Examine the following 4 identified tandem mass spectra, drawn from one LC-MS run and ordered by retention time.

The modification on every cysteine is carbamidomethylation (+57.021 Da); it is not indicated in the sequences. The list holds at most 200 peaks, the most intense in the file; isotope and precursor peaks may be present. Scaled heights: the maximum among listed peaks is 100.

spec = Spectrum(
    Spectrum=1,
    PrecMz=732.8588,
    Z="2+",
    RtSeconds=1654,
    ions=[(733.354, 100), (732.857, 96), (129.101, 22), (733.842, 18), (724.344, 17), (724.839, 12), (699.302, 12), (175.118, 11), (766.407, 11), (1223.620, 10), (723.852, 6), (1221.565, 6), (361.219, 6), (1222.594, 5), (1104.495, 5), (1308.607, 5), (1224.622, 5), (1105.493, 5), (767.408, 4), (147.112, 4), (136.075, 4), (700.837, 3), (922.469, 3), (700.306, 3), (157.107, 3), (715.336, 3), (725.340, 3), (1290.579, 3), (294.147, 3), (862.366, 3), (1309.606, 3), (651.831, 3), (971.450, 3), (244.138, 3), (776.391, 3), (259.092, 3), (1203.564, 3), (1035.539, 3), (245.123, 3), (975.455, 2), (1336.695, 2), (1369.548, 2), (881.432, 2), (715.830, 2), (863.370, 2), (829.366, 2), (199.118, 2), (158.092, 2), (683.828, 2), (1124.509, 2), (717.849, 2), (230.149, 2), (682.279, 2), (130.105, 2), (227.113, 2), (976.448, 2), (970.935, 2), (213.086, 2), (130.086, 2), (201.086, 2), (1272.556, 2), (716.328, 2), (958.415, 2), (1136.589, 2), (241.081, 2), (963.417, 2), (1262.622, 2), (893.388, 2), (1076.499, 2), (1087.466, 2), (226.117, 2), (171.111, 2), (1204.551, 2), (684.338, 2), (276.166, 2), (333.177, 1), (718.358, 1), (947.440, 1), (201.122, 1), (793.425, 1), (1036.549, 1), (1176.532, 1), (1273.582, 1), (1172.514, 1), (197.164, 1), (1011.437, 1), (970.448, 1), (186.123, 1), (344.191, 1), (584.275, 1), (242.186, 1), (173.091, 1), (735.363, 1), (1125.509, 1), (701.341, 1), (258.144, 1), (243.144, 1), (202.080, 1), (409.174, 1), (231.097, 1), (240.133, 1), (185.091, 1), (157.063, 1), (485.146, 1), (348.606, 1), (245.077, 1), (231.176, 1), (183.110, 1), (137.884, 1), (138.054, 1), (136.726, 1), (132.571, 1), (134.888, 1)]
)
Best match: RSPNEDYIEVSR
Reliability: firm
Also possible: none
Chemical formula: C61H97N19O23
Mass error: +1.8 ppm
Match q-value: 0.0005
Observed mass: 1463.703 Da
Order not shown by the fragments: N4-E5
Fragment matches: y1 175.118 | y3 361.219 | y6 766.407 | y7 881.432 | y9 1124.509 | y10 1221.565 | y11 1308.607 | b2 244.138 | b5 584.275 | b6 699.302 | b7 862.366 | b8 975.455 | b9 1104.495 | b10 1203.564 | b11 1290.579 | y1-18 157.107 | y1-17 158.092 | y2-17 245.123 | y3-17 344.191 | y10-17 1204.551 | b2-17 227.113 | b6-17 682.279 | b8-17 958.415 | b9-17 1087.466 | b11-18 1272.556 | b11-17 1273.582 | a9 1076.499 | precursor-18^2 723.852 | precursor-17^2 724.344 | precursor^2 732.857 | int(SP) 185.091 | int(ED) 245.077 | imm(Y) 136.075 | b6+i 700.306 | precursor-17^2+i 724.839 | precursor-17^2+2i 725.340 | precursor^2+i 733.354 | y6+i 767.408 | b7+i 863.370 | b9+i 1105.493 | y9+i 1125.509 | y11+i 1309.606

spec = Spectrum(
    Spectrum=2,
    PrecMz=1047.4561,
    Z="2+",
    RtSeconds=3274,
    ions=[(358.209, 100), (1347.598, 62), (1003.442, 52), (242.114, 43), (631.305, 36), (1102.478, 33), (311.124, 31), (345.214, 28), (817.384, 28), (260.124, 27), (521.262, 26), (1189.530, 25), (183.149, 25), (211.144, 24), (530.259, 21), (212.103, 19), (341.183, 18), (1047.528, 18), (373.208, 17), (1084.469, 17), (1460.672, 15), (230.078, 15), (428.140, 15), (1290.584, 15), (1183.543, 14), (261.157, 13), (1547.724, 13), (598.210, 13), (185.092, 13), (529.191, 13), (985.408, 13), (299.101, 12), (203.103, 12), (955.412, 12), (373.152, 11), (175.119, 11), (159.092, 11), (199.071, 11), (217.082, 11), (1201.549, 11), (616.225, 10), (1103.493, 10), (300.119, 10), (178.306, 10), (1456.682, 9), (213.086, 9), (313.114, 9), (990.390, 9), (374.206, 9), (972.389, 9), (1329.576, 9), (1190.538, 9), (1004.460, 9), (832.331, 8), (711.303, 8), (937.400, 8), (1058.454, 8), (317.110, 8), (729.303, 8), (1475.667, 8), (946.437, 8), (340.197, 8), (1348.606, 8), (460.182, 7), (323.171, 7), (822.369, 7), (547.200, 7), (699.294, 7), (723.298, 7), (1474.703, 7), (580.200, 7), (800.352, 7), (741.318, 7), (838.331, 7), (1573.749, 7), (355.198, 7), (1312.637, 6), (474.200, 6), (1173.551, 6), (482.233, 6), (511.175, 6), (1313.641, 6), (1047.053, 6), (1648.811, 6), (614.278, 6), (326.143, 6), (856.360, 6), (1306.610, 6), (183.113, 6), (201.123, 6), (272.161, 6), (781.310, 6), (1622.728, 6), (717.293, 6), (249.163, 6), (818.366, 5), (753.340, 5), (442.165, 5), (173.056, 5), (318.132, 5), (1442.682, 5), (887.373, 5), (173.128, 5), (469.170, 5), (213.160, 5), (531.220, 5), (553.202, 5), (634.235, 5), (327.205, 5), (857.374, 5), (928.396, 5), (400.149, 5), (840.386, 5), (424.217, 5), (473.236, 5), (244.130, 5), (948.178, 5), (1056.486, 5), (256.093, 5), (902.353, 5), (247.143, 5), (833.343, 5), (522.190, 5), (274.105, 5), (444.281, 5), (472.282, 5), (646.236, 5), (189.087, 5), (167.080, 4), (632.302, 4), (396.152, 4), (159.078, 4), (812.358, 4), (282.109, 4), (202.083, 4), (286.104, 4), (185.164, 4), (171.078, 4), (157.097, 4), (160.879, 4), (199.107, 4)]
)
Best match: DGGSETSLGTWGEWTGDPNK
Reliability: firm
Also possible: none
Chemical formula: C89H128N24O35
Mass error: +0.1 ppm
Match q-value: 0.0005
Observed mass: 2092.898 Da
Order not shown by the fragments: D1-G2, E5-T6, N19-K20
Fragment matches: y2 261.157 | y3 358.209 | y4 473.236 | y5 530.259 | y6 631.305 | y7 817.384 | y8 946.437 | y9 1003.442 | y10 1189.530 | y11 1290.584 | y12 1347.598 | y13 1460.672 | y14 1547.724 | b2 173.056 | b3 230.078 | b4 317.110 | b6 547.200 | b7 634.235 | y2-17 244.130 | y3-18 340.197 | y3-17 341.183 | y6-17 614.278 | y7-17 800.352 | y12-18 1329.576 | y13-18 1442.682 | b4-18 299.101 | b5-18 428.140 | b6-18 529.191 | b7-18 616.225 | b8-18 729.303 | b10-18 887.373 | a3 202.083 | int(GT) 159.078 | int(TS-18) 171.078 | int(SL-28) 173.128 | int(SL-18) 183.113 | int(DP-28) 185.092 | int(TS) 189.087 | int(SE-18) 199.071 | int(SL) 201.123 | int(PN) 212.103 | int(DP) 213.086 | int(SE) 217.082 | int(GSE-18) 256.093 | int(LGT) 272.161 | int(GSE) 274.105 | int(SET-18) 300.119 | int(SET) 318.132 | int(WGE) 373.152 | int(WTGD) 460.182 | int(TWGE) 474.200 | imm(W) 159.092 | y10+i 1190.538 | y12+i 1348.606

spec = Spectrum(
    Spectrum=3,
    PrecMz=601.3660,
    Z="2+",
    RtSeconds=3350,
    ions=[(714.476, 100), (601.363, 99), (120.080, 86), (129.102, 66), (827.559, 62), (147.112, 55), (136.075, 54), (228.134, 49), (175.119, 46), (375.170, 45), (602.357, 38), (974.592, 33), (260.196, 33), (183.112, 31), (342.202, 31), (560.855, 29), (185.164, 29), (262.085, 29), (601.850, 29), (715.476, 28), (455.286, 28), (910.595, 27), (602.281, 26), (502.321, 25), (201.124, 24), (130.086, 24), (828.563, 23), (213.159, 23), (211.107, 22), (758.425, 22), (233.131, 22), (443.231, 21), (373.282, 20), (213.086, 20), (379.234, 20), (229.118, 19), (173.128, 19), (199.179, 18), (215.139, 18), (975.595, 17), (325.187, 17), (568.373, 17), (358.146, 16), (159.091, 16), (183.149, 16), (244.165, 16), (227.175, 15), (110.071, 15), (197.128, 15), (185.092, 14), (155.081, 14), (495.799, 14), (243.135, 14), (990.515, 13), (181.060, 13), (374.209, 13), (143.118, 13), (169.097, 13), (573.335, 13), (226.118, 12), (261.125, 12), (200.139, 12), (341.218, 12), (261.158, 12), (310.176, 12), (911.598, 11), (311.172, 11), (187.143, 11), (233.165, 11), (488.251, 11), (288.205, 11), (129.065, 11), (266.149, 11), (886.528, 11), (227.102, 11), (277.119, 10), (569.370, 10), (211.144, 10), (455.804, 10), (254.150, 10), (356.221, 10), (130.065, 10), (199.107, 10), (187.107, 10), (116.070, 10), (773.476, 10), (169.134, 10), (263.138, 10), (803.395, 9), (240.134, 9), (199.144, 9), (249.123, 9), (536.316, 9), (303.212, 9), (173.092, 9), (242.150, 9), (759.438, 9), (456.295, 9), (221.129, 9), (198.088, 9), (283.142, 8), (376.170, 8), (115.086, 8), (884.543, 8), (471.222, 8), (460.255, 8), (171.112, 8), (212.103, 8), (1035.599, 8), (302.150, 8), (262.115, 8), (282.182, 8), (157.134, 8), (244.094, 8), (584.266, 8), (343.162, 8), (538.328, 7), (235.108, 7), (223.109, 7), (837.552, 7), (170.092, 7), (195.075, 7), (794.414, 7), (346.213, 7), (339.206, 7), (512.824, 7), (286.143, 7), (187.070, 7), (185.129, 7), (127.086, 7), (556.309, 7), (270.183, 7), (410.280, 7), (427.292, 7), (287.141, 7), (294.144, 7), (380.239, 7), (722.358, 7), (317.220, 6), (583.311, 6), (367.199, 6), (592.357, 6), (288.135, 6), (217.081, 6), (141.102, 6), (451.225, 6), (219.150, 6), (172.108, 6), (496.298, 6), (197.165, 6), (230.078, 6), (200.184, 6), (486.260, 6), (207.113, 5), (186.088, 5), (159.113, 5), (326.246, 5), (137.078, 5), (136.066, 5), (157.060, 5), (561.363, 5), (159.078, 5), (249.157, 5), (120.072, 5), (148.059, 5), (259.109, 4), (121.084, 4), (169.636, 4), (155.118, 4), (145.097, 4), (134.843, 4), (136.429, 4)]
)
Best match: LNM[+15.9949]ILVEILK
Reliability: firm
Also possible: none
Chemical formula: C55H100N12O15S
Mass error: +1.9 ppm
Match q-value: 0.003
Observed mass: 1200.717 Da
Order not shown by the fragments: L1-N2, L5-V6
Fragment matches: y1 147.112 | y2 260.196 | y3 373.282 | y4 502.321 | y6 714.476 | y7 827.559 | y8 974.592 | b2 228.134 | b3 375.170 | b4 488.251 | y1-18 129.102 | y1-17 130.086 | y8-64 910.595 | b2-17 211.107 | b3-64 311.172 | b3-17 358.146 | b4-17 471.222 | a2 200.139 | a4 460.255 | precursor-18^2 592.357 | precursor^2 601.363 | int(ILV) 326.246 | int(LVE) 342.202 | int(M[+15.9949]IL) 374.209 | int(ILVE) 455.286 | b3+i 376.170 | y6+i 715.476 | y7+i 828.563 | y8-64+i 911.598 | y8+i 975.595

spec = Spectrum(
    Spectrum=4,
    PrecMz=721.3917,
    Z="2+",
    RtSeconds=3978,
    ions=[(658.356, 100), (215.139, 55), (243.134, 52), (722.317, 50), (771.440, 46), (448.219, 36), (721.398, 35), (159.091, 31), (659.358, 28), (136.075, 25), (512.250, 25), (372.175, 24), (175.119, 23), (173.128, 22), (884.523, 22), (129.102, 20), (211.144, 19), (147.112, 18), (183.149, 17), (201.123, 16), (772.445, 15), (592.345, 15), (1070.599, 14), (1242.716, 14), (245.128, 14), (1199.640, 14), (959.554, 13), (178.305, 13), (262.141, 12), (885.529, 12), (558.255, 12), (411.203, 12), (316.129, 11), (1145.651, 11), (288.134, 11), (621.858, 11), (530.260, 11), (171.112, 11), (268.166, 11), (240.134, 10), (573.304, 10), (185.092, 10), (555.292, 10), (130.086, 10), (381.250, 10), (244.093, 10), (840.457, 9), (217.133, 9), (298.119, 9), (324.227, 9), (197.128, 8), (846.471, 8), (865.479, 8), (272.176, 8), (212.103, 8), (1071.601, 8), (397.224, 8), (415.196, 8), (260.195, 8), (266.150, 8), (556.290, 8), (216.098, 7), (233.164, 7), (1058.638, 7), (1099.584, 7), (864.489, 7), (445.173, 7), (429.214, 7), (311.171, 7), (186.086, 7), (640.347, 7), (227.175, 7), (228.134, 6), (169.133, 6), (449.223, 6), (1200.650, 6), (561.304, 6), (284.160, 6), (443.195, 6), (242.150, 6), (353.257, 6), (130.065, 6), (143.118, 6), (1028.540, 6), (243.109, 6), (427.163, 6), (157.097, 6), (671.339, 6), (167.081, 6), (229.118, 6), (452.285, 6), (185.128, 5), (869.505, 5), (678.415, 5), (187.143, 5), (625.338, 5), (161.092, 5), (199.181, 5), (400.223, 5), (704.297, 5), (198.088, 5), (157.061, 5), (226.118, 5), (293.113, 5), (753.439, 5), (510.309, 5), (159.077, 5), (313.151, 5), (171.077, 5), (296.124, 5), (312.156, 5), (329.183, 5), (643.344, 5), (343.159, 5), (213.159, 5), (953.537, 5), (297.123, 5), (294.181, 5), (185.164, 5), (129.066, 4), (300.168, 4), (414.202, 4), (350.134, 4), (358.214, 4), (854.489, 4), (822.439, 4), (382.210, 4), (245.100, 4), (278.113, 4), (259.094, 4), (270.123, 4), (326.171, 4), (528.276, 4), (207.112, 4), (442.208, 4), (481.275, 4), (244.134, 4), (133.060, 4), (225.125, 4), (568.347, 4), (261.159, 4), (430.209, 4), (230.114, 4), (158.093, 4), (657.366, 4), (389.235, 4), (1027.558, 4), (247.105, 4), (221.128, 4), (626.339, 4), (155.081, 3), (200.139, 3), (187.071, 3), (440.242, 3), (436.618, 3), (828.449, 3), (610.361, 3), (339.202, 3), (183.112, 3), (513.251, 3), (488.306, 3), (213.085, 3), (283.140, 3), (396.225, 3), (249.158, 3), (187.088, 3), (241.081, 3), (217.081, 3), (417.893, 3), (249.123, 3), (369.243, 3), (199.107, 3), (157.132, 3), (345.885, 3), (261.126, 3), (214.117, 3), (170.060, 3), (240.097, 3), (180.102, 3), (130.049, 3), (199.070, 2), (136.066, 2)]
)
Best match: LEEWILPLWDK
Reliability: firm
Also possible: none
Chemical formula: C71H104N14O18
Mass error: +2.5 ppm
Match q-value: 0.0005
Observed mass: 1440.769 Da
Order not shown by the fragments: L1-E2
Fragment matches: y1 147.112 | y2 262.141 | y3 448.219 | y4 561.304 | y5 658.356 | y6 771.440 | y7 884.523 | y8 1070.599 | y9 1199.640 | b2 243.134 | b3 372.175 | b4 558.255 | b5 671.339 | y1-18 129.102 | y1-17 130.086 | y3-18 430.209 | y5-18 640.347 | b2-18 225.125 | a2 215.139 | a4 530.260 | a5 643.344 | int(ILP) 324.227 | int(PLW) 397.224 | int(EWI-18) 411.203 | int(LWD) 415.196 | int(EEW-18) 427.163 | int(EWI) 429.214 | int(EEW) 445.173 | int(WILP) 510.309 | int(PLWD) 512.250 | imm(W) 159.091 | b2+i 244.134 | y3+i 449.223 | int(PLWD)+i 513.251 | y5+i 659.358 | y6+i 772.445 | y7+i 885.529 | y8+i 1071.601 | y9+i 1200.650

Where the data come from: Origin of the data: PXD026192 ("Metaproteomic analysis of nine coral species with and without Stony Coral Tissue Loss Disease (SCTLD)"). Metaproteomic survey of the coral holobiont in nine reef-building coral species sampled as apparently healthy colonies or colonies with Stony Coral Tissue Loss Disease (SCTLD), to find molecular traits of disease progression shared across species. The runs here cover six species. Sample conditions: organism: Meandrina meandrites; material: coral nubbin (tissue with skeleton). Protease: trypsin. MS used: Orbitrap Fusion Lumos.